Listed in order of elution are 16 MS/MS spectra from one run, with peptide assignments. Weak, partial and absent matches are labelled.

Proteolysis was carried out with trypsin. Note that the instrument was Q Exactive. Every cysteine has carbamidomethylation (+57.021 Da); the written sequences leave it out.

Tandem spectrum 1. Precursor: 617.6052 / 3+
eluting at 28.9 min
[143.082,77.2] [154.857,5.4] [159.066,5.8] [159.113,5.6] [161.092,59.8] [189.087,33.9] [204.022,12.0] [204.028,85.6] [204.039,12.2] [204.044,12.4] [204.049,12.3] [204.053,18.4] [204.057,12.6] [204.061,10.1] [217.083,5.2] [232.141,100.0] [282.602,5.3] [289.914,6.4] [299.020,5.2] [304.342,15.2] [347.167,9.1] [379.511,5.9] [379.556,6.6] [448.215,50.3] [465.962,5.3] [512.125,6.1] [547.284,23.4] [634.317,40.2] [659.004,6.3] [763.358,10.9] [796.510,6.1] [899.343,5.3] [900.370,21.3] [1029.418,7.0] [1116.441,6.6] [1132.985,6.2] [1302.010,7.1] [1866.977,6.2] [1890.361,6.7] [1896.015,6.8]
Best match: STPEDRGETDESVTDGR (prob. 90%)
Calculated mass: 1849.7926 Da
Error: +0.6 ppm
Bonds covered: 7 of 16
Observed mass: 1849.794 Da
Ion assignments:
161.092  a(2)
189.087  b(2)
217.083  int(TD)
232.141  y(2)
347.167  y(3)
448.215  y(4)
547.284  y(5)
634.317  y(6)
763.358  y(7)

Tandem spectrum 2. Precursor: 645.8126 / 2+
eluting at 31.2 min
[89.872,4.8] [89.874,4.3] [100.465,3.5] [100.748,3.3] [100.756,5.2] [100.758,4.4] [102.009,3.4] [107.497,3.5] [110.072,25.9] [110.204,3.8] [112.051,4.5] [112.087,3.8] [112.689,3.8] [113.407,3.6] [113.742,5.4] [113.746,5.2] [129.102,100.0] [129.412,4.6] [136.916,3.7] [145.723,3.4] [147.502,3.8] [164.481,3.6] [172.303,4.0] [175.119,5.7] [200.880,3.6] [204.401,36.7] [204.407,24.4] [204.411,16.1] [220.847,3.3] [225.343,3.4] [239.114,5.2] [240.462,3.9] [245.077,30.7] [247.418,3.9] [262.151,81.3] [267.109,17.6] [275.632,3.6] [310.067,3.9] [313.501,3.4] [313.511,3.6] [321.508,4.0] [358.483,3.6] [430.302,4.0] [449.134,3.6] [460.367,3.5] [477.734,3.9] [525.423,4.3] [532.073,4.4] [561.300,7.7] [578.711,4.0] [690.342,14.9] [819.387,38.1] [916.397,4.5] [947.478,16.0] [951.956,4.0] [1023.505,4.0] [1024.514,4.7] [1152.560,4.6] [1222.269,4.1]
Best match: EDVKEEAIN(deam)SR (prob. 98%)
Calculated mass: 1289.6099 Da
Error: +0.6 ppm
Bonds covered: 7 of 10
Observed mass: 1289.611 Da
Ion assignments:
112.087  imm R-NH3
175.119  y(1)
245.077  b(2)
262.151  y(2)
561.300  y(5)
690.342  y(6)
819.387  y(7)
947.478  y(8)

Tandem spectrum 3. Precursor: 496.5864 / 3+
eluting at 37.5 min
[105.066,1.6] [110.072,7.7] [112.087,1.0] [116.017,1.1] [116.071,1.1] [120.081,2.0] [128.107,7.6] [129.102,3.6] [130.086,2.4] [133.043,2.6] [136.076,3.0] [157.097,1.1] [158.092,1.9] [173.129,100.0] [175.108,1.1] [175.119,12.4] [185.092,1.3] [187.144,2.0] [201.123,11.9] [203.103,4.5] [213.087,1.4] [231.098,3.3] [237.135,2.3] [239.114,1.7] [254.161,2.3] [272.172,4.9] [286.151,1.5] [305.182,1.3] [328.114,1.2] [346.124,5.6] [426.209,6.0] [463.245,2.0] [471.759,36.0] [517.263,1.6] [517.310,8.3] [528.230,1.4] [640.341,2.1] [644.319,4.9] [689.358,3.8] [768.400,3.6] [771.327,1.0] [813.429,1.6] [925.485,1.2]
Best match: SITEDPRGDTLQR (prob. 85%)
Calculated mass: 1486.7376 Da
Error: -0.1 ppm
Bonds covered: 5 of 12
Observed mass: 1486.737 Da
Ion assignments:
112.087  imm R-NH3
158.092  y(1)-NH3
173.129  a(2)
175.119  y(1)
185.092  int(DP-CO)
201.123  b(2)
203.103  int(TE-CO)
213.087  int(DP)
231.098  int(TE)
254.161  int(PR)
286.151  y(2)-NH3
328.114  int(TED-H2O)
346.124  int(TED)
426.209  int(DPRG)
463.245  y(8)-NH3 2+
471.759  y(8) 2+
517.310  y(4)
528.230  b(5)-H2O
640.341  int(PRGDTL)
644.319  y(11) 2+
689.358  y(6)
925.485  y(8)-NH3

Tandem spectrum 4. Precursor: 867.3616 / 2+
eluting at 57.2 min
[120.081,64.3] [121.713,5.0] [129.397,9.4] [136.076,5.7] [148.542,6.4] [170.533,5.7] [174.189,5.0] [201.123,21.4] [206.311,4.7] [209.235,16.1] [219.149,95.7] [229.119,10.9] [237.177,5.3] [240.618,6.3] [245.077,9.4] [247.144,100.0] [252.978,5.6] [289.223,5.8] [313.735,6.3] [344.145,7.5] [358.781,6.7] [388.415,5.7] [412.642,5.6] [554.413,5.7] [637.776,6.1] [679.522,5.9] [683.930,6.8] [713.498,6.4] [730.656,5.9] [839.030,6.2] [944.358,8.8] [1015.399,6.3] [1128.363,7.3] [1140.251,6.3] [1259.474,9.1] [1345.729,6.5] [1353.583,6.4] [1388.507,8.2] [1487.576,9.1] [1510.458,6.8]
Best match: VFVEDEADDSNHDEL (prob. 85%)
Calculated mass: 1732.7064 Da
Error: +1.3 ppm
Bonds covered: 5 of 14
Observed mass: 1732.709 Da
Ion assignments:
120.081  imm F
201.123  int(VE-CO)
219.149  a(2)
229.119  int(VE)
245.077  int(ED)
247.144  b(2)
344.145  int(VED)
944.358  y(8)
1015.399  y(9)
1259.474  y(11)
1388.507  y(12)
1487.576  y(13)

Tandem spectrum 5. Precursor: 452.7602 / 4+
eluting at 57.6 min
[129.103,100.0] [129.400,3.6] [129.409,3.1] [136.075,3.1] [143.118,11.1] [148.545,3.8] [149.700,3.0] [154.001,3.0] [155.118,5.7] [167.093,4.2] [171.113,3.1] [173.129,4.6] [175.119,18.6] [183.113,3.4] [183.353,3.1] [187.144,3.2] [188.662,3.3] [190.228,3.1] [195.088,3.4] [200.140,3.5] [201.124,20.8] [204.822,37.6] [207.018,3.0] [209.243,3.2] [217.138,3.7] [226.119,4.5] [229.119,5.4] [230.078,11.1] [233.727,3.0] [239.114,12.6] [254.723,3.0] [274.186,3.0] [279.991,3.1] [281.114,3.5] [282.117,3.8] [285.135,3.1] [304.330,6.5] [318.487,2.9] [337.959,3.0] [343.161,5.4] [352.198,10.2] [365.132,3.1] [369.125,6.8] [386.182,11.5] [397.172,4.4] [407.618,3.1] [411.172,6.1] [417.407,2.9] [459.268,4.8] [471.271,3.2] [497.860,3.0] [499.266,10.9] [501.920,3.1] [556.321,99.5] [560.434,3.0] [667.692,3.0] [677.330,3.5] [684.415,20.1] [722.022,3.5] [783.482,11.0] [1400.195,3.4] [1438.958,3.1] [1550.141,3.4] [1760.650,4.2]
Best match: ITHFLANDLVKPGQVR (prob. 99%)
Calculated mass: 1807.0105 Da
Error: +0.7 ppm
Bonds covered: 8 of 15
Observed mass: 1807.012 Da
Ion assignments:
175.119  y(1)
187.144  a(2)
274.186  y(2)
343.161  int(NDL)
352.198  b(3)
386.182  int(THF)
459.268  y(4)
471.271  a(4)
499.266  b(4)
556.321  y(5)
684.415  y(6)
783.482  y(7)

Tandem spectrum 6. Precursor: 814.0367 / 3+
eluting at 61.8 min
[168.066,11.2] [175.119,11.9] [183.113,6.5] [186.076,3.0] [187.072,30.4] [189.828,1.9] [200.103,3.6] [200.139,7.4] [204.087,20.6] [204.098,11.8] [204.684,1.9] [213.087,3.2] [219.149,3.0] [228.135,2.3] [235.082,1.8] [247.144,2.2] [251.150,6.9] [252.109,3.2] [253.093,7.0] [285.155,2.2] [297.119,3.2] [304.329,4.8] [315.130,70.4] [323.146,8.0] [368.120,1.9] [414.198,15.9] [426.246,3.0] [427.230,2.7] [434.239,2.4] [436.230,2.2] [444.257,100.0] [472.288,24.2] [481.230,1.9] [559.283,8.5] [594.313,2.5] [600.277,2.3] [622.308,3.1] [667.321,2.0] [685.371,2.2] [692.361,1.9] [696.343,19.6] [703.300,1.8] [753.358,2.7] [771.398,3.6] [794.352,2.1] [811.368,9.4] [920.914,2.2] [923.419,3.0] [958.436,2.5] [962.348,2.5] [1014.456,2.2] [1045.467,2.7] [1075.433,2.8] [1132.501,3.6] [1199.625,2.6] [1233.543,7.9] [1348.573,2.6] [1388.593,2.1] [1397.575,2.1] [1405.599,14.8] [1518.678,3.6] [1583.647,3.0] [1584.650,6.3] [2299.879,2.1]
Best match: DAQVWANHLGDTSSFDHDPTAR (prob. 75%)
Observed mass: 2439.088 Da
Ion assignments:
175.119  y(1)
187.072  b(2)
200.103  int(AQ)
200.139  int(QV-CO)
213.087  int(DP)
228.135  int(QV)
251.150  int(HL)
252.109  int(NH)
253.093  int(DH)
297.119  b(3)-H2O
315.130  b(3)
323.146  int(ANH)
368.120  int(DHD)
414.198  b(4)
426.246  y(4)-H2O
427.230  y(4)-NH3
436.230  int(ANHL)
444.257  y(4)
559.283  y(5)
600.277  b(5)
696.343  y(6)
703.300  y(13) 2+
811.368  y(7)
920.914  y(17) 2+
958.436  y(8)
1045.467  y(9)
1132.501  y(10)
1233.543  y(11)
1348.573  y(12)
1405.599  y(13)
1518.678  y(14)

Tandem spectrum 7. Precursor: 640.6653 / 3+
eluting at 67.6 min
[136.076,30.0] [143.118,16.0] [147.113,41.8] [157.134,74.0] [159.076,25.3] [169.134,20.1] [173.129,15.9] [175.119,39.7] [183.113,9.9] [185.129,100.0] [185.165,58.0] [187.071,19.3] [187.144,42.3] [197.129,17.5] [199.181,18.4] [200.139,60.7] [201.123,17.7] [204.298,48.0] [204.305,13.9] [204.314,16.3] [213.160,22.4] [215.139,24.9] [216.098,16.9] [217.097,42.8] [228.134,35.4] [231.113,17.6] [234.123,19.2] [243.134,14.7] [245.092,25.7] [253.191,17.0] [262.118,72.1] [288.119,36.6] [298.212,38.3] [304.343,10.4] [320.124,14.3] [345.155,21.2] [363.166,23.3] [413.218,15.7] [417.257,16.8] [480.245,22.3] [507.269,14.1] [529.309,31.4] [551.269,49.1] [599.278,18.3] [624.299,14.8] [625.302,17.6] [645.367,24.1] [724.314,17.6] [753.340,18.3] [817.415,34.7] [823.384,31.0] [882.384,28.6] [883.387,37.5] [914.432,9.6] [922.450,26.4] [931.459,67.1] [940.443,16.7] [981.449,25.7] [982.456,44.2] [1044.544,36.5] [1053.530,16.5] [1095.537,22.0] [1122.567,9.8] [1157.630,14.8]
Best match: QREHVFTVVVEDFGEK at M+1 (prob. 75%)
Observed mass: 1918.974 Da (M+1 peak)
Ion assignments:
147.113  y(1)
480.245  y(4)
551.269  b(4)
724.314  y(6)
823.384  y(7)
922.450  y(8)
1122.567  y(10)

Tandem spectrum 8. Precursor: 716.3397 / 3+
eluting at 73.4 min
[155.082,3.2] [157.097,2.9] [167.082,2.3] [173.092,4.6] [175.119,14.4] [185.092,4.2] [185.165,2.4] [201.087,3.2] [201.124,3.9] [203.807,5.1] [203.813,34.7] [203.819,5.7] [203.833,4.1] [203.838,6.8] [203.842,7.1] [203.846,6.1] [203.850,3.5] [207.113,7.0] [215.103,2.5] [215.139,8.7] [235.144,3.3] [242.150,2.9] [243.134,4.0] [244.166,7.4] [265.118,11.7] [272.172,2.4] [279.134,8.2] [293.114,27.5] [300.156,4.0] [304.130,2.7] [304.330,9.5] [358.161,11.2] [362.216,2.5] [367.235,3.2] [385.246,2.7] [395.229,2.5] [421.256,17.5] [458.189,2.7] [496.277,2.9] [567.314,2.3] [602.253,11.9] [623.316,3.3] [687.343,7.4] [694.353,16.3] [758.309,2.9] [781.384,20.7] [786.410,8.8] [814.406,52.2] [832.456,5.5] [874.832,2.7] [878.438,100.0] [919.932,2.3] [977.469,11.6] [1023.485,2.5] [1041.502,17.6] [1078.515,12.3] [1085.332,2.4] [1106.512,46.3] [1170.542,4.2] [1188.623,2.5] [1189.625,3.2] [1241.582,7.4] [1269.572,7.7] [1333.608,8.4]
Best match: DRDSQLVYEYPSASDVFR (prob. 99%)
Calculated mass: 2145.9967 Da
Error: +0.3 ppm
Bonds covered: 10 of 17
Observed mass: 2145.997 Da
Ion assignments:
157.097  int(PS-CO)
167.082  int(PS-H2O)
175.119  y(1)
185.092  int(PS)
215.103  int(DV)
242.150  int(QL)
293.114  b(5)-NH3 2+
421.256  y(3)
458.189  int(PSASD)
602.253  b(5)
623.316  y(5)
694.353  y(6)
781.384  y(7)
786.410  a(7)
814.406  b(7)
878.438  y(8)
977.469  b(8)
1023.485  y(9)-H2O
1041.502  y(9)
1078.515  a(9)
1106.512  b(9)
1170.542  y(10)
1241.582  a(10)
1269.572  b(10)
1333.608  y(11)

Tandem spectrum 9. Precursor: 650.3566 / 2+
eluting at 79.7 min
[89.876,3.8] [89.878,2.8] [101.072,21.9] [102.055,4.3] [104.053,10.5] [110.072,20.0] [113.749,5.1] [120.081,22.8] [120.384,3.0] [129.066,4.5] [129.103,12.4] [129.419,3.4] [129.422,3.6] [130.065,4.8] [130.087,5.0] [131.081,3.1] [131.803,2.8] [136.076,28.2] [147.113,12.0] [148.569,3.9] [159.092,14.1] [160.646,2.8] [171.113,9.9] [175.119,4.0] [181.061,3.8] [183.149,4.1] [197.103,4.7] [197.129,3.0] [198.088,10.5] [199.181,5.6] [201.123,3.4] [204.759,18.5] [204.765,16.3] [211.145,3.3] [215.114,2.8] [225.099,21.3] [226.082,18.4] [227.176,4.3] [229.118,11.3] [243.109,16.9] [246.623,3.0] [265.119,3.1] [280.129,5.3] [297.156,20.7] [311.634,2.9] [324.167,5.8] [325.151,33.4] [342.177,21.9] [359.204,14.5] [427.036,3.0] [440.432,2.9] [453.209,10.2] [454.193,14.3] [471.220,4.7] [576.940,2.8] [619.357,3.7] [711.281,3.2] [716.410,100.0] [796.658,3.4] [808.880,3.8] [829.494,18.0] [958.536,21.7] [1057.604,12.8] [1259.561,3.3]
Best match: QNVEIPFLP(ox)AR (prob. 75%)
Observed mass: 1298.699 Da
Ion assignments:
101.072  a(1)
102.055  imm E
120.081  imm F
175.119  y(1)
183.149  int(IP-CO)
201.123  int(VE-CO)
211.145  int(IP)
215.114  a(2)
225.099  b(2)-H2O
226.082  b(2)-NH3
229.118  int(VE)
243.109  b(2)
324.167  b(3)-H2O
325.151  b(3)-NH3
342.177  b(3)
359.204  y(3)
453.209  b(4)-H2O
454.193  b(4)-NH3
471.220  b(4)
619.357  y(5)
716.410  y(6)
829.494  y(7)
958.536  y(8)
1057.604  y(9)

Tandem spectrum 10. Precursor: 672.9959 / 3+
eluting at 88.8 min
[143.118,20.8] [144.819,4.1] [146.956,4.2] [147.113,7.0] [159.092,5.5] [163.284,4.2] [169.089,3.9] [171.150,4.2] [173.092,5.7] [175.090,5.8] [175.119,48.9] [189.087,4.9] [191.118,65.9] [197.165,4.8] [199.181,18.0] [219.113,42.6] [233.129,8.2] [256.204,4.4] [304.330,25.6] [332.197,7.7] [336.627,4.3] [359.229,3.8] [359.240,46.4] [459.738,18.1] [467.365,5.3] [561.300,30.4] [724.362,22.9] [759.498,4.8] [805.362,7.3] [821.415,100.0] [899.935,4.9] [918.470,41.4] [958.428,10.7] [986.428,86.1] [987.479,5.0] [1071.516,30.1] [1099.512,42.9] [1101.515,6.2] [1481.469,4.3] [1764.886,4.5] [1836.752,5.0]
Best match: AFLLECTELPPYSDAIR plus a sodium ion in place of a proton (+21.982 Da), site not determined (prob. 90%)
Observed mass: 2015.966 Da
Ion assignments:
175.119  y(1)
191.118  a(2)
219.113  b(2)
332.197  b(3)
359.240  y(3)
459.738  y(8) 2+
561.300  y(5)
724.362  y(6)
821.415  y(7)
899.935  y(15) 2+
918.470  y(8)
958.428  a(8)
986.428  b(8)
1071.516  a(9)
1099.512  b(9)

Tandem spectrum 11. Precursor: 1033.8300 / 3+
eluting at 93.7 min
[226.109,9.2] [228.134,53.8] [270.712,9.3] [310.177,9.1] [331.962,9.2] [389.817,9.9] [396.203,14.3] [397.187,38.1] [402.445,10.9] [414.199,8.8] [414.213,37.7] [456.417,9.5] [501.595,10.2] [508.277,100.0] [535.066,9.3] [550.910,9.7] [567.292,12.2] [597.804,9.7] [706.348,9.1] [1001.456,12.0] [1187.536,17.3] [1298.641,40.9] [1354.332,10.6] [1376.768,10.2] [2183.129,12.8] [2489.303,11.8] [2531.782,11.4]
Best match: QVWIGLQYESGPKDFYWSDGSFPTYK at M+1 (prob. 60%)
Observed mass: 3098.468 Da (M+1 peak)
Ion assignments:
228.134  b(2)
310.177  y(2)
396.203  b(3)-H2O
397.187  b(3)-NH3
414.213  b(3)
508.277  y(4)
567.292  b(5)-NH3
1001.456  y(9)
1187.536  y(10)

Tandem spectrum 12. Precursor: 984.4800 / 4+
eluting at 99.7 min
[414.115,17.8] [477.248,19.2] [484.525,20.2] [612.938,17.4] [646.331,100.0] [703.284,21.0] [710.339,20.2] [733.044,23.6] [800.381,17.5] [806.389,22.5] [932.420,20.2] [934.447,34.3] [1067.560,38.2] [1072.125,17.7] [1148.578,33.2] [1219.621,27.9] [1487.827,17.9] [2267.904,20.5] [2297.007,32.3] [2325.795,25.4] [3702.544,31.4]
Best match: NFLRDPPAGVPFHYEN(deam)DSMFPVALATLQEDTNLSK (prob. 55%)
Observed mass: 3933.891 Da
Ion assignments:
646.331  b(5)
806.389  y(7)
934.447  y(8)
1067.560  b(10)
1148.578  y(10)
1219.621  y(11)

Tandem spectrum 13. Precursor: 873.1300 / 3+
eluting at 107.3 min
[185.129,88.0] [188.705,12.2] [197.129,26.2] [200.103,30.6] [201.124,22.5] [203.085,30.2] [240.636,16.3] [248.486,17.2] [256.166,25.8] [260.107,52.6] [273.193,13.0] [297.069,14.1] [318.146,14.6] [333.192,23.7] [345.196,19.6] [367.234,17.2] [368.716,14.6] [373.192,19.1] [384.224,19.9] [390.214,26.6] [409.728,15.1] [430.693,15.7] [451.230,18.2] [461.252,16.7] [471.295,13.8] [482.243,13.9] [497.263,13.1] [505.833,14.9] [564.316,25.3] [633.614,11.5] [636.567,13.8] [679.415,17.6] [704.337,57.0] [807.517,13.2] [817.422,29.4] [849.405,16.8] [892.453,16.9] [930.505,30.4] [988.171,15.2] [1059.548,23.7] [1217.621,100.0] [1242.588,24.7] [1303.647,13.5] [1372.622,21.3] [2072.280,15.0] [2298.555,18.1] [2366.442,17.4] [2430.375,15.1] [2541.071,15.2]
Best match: ALAQPVVASQAYTVSAEILNEAGWK at M+1 (prob. 99%)
Calculated mass: 2615.3595 Da
Bonds covered: 12 of 24
Observed mass: 2616.368 Da (M+1 peak)
Ion assignments:
185.129  b(2)
197.129  int(PV)
200.103  int(AQ)
201.124  int(TV)
256.166  b(3)
333.192  y(2)
367.234  int(PVVA)
384.224  b(4)
390.214  y(3)
461.252  y(4)
679.415  b(7)
704.337  y(6)
817.422  y(7)
930.505  y(8)
1059.548  y(9)
1217.621  y(11)

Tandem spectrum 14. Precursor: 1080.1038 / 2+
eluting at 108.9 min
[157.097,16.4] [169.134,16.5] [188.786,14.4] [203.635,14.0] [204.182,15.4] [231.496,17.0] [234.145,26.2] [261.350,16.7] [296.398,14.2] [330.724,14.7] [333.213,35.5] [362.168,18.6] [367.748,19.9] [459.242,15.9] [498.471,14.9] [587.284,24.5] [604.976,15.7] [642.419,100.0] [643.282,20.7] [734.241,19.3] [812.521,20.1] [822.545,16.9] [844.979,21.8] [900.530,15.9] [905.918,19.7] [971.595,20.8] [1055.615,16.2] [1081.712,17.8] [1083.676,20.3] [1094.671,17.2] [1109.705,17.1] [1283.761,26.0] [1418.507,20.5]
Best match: TDGFGLIGLEALSAGLPVLVSK at M+2 (prob. 85%)
Calculated mass: 2156.2093 Da
Bonds covered: 6 of 21
Observed mass: 2158.193 Da (M+2 peak)
Ion assignments:
234.145  y(2)
333.213  y(3)
642.419  y(6)
812.521  y(8)
1083.676  y(11)
1283.761  y(13)

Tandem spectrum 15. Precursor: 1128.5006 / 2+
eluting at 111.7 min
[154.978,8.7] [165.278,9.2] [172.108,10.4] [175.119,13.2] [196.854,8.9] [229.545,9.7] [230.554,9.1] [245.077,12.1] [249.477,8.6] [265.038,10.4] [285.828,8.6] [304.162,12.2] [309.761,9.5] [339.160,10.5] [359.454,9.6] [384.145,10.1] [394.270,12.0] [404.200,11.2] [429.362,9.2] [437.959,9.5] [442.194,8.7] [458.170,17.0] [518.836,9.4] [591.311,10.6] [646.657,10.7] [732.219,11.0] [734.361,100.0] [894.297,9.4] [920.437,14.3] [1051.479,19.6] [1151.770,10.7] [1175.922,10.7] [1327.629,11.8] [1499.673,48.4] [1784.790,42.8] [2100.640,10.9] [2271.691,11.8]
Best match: IGGDEPGMGDYLMWPWFER (prob. 90%)
Calculated mass: 2254.9816 Da
Error: +2.2 ppm
Bonds covered: 8 of 18
Observed mass: 2254.987 Da
Ion assignments:
175.119  y(1)
245.077  int(DE)
304.162  y(2)
458.170  int(PGMGD)
734.361  y(5)
920.437  y(6)
1051.479  y(7)
1327.629  y(9)
1499.673  y(11)
1784.790  y(14)

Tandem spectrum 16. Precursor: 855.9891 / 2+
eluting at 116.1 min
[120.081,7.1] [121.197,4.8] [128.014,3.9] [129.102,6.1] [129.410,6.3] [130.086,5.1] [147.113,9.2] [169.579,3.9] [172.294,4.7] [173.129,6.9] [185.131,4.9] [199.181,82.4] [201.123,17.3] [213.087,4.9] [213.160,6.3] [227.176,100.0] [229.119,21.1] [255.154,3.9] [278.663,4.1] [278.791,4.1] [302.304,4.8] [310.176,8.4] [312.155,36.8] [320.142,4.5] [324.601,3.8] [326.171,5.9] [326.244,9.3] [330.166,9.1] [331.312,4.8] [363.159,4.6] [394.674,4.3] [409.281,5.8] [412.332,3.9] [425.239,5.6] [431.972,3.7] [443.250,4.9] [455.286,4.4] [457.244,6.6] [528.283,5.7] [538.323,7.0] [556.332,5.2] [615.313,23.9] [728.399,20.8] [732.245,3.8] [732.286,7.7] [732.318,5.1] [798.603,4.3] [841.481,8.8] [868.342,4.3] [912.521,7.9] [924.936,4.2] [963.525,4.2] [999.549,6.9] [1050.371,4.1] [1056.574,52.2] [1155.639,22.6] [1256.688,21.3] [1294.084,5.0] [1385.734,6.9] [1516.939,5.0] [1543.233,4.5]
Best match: LLVETVGSALISAFYK (prob. 75%)
Observed mass: 1709.964 Da
Ion assignments:
120.081  imm F
129.102  y(1)-H2O
130.086  y(1)-NH3
147.113  y(1)
173.129  int(TV-CO)
199.181  a(2)
201.123  int(TV)
213.160  int(LV)
227.176  b(2)
229.119  int(VE)
310.176  y(2)
312.155  int(VET-H2O)
326.244  b(3)
330.166  int(VET)
443.250  int(LVET)
455.286  b(4)
457.244  y(3)
528.283  y(4)
538.323  b(5)-H2O
556.332  b(5)
615.313  y(5)
728.399  y(6)
841.481  y(7)
912.521  y(8)
999.549  y(9)
1056.574  y(10)
1155.639  y(11)
1256.688  y(12)
1385.734  y(13)